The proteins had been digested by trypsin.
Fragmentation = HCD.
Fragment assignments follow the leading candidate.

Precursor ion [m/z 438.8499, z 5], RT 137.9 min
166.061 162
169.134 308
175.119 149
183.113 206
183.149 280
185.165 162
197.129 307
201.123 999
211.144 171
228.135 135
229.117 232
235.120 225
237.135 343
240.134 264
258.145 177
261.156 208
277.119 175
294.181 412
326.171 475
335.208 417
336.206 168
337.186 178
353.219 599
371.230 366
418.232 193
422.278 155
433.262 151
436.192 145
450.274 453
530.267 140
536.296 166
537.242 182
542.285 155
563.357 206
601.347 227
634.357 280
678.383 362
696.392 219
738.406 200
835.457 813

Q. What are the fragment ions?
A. 201.12 (internal LD-CO), 835.46 (y_7), 353.22 (b_3-H2O), 326.17 (internal PLD), 450.27 (b_4-H2O), 294.18 (y_2), 371.23 (b_3), 678.38 (b_12++), 237.14 (internal VH), 169.13 (internal PV-CO), 197.13 (internal PV), 634.36 (y_11++), 183.15 (internal LP-CO), 240.13 (b_2-H2O), 229.12 (internal LD), 601.35 (y_5), 235.12 (internal HP), 696.39 (b_6), 563.36 (b_5-H2O), 738.41 (y_6), 418.23 (y_7++), 258.15 (b_2), 211.14 (internal LP), 336.21 (internal VVH), 536.30 (y_9++), 542.29 (internal PHGHI), 228.14 (internal IN)

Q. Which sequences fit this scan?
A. EKLPLDINPVVHPHGHIFK (confidence 99%)

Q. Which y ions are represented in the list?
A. y2, y5, y6, y7, y9 and y11.

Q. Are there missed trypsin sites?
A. Cleavage did not occur after K2; the total is 1.

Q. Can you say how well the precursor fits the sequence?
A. Error in ppm: +1.0 (calculated m/z 438.8495).